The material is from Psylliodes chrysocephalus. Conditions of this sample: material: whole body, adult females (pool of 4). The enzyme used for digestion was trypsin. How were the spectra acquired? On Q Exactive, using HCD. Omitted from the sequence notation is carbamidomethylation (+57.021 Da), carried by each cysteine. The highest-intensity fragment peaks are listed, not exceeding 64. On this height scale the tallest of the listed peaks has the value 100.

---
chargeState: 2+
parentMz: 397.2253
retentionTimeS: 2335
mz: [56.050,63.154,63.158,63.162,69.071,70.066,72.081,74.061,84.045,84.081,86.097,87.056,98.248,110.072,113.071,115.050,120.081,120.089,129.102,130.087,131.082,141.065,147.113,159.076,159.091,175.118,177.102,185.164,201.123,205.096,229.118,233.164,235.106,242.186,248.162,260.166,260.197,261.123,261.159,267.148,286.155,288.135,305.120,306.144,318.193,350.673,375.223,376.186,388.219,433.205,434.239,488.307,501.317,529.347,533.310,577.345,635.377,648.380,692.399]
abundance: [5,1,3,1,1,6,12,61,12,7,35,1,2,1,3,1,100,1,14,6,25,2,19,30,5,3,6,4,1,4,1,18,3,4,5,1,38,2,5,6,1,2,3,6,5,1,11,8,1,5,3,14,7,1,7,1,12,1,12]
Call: TGFLDLK - confident, 99%
Modifications: none
Theoretical neutral mass: 792.4382 Da
From protein: Talin-2 (PSYICH_LOCUS14856, A0A9P0D632)
Species: Psylliodes chrysocephalus
Observed mass: 792.436 Da
Residues whose order the peaks leave open: none
Labelled peaks:
mz,ion
147.11,y1
260.20,y2
375.22,y3
488.31,y4
635.38,y5
318.19,y5^2
692.40,y6
159.08,b2
306.14,b3
129.10,y1-H2O
130.09,y1-NH3
242.19,y2-H2O
141.07,b2-H2O
288.14,b3-H2O
74.06,a1
131.08,a2
388.22,parent-H2O^2
177.10,internal-GF-CO
201.12,internal-LD-CO
205.10,internal-GF
229.12,internal-LD
233.16,internal-FL-CO
261.16,internal-FL
376.19,internal-FLD
433.21,internal-GFLD
84.08,K-NH3 immonium
86.10,L/I immonium
120.08,F immonium